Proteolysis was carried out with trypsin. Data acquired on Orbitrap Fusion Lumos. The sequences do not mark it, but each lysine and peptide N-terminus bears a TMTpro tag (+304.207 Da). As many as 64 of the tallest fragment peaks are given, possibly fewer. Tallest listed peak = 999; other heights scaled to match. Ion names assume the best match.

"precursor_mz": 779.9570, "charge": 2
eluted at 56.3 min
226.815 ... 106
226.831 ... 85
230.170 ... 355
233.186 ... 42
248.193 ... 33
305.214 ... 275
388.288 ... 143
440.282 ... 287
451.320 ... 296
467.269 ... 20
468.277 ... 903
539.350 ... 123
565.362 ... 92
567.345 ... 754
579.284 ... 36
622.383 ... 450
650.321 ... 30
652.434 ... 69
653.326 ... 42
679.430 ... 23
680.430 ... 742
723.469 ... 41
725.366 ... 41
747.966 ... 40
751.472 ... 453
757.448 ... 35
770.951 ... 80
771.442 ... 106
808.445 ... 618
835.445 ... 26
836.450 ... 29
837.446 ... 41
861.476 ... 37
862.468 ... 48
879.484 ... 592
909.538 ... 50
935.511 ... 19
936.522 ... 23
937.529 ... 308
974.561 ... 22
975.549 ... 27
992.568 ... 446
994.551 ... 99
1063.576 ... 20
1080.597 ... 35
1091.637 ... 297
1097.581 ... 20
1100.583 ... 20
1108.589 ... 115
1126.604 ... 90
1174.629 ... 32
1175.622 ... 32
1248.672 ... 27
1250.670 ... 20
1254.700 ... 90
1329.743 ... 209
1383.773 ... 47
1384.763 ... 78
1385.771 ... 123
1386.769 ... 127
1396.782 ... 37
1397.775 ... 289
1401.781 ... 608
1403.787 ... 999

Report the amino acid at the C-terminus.
Lysine (K)

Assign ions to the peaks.
451.320 → y1
565.362 → y2
622.383 → y3
808.445 → y5
879.484 → y6
992.568 → y7
1091.637 → y8
468.277 → b1
567.345 → b2
680.430 → b3
751.472 → b4
937.529 → b6
994.551 → b7
1108.589 → b8
861.476 → y6-H2O
974.561 → y7-H2O
975.549 → y7-NH3
440.282 → a1
539.350 → a2
652.434 → a3
723.469 → a4
909.538 → a6
1080.597 → a8
770.951 → parent-H2O++
771.442 → parent-NH3++
305.214 → tag ion

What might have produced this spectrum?
YVLAGEGNK (prob. 0.99)

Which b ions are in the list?
b1, b2, b3, b4, b6, b7 and b8.

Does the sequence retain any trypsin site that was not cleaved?
Zero missed sites.

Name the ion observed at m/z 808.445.
That peak, m/z 808.445, is y5: the last 5 residues (GEGNK), charge 1+.